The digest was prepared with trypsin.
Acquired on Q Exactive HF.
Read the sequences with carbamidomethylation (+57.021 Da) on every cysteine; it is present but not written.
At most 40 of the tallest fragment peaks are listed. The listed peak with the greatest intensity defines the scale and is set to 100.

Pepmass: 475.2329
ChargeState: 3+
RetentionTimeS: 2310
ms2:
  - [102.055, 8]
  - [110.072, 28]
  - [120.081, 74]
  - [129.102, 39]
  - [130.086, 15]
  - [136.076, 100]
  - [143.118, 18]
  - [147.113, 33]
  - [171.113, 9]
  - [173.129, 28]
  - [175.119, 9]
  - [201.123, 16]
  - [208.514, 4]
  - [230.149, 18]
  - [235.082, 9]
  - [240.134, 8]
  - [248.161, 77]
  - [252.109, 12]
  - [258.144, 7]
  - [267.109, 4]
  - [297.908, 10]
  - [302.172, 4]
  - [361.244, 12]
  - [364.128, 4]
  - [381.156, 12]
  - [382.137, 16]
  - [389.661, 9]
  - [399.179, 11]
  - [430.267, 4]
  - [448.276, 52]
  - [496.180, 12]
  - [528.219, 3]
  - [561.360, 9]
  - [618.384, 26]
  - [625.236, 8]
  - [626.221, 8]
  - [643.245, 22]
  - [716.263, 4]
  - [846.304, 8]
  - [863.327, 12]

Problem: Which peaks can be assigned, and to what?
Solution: 147.11 is y1, 248.16 is y2, 361.24 is y3, 448.28 is y4, 561.36 is y5, 618.38 is y6, 399.18 is b3, 528.22 is b4, 643.25 is b5, 863.33 is b7, 129.10 is y1-18, 130.09 is y1-17, 230.15 is y2-18, 430.27 is y4-18, 625.24 is b5-18, 626.22 is b5-17, 846.30 is b7-17, 143.12 is internal GL-28, 171.11 is internal GL, 173.13 is internal LS-28, 201.12 is internal LS, 240.13 is internal GLS-18, 252.11 is internal NH, 258.14 is internal GLS, 267.11 is internal HE, 302.17 is internal SIT, 364.13 is internal HED-18, 382.14 is internal HED, 496.18 is internal NHED, 102.06 is imm. E, 110.07 is imm. H, 120.08 is imm. F, 136.08 is imm. Y

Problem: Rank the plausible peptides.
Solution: FNHEDYGLSITK
Estimated probability: 99%
Not ruled out: none in contention

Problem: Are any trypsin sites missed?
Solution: Zero missed sites.